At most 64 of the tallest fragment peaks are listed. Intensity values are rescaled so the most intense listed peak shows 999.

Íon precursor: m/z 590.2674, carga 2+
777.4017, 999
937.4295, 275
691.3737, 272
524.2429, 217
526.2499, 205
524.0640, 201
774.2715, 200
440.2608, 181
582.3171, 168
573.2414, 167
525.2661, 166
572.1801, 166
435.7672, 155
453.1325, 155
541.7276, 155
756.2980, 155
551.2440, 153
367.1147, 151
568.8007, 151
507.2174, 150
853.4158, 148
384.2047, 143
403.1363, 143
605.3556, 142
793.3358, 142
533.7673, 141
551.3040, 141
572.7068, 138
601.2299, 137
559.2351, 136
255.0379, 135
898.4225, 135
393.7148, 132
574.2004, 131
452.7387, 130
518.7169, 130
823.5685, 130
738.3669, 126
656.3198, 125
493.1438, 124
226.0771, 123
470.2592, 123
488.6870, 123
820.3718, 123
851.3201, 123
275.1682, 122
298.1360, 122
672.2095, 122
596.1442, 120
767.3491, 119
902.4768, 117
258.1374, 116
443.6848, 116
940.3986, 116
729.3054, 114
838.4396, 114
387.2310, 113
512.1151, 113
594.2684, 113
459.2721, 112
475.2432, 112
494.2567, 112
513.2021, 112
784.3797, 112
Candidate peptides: unknown

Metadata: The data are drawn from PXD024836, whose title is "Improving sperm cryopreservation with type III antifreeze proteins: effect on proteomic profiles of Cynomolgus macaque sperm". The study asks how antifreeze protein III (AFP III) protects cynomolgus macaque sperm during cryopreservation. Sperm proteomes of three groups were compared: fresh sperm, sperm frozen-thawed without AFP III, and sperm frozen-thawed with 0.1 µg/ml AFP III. Recorded for this sample: organism: Macaca fascicularis; material: sperm. The proteins had been digested by trypsin. MS/MS acquired on timsTOF Pro.